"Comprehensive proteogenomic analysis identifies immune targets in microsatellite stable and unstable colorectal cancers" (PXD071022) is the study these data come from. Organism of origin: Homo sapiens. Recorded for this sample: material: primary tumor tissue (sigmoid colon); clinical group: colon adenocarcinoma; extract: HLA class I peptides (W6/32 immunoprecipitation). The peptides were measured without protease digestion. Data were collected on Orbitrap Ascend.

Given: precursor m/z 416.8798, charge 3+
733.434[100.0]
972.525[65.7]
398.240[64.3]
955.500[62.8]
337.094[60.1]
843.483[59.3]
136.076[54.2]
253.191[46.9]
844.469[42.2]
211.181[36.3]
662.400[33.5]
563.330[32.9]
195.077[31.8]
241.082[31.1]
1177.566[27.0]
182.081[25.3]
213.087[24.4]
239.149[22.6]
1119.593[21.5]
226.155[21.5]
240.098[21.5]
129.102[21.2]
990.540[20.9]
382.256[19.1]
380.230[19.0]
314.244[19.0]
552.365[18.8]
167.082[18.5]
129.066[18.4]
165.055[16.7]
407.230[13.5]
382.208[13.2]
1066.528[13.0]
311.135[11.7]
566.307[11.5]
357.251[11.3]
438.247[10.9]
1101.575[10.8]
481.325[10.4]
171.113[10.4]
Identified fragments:
  182.081 y1
  407.230 y3
  563.330 y4
  662.400 y5
  733.434 y6
  990.540 y8
  844.469 y7-NH3
  972.525 y8-H2O
  1101.575 y9-H2O
  241.082 b2-H2O
  382.256 int. RPK
  481.325 int. VRPK
  136.076 immonium Y
Best match: EEEQAVRPKY - almost certain
Modified residues: none
Theoretical neutral mass: 1247.6146 Da
Precursor error: +2.4 ppm
Intensity explained: 39%
Bond coverage: 6 of 9
Source protein: G2/mitotic-specific cyclin-B1 (CCNB1, P14635)
Protein's organism: Homo sapiens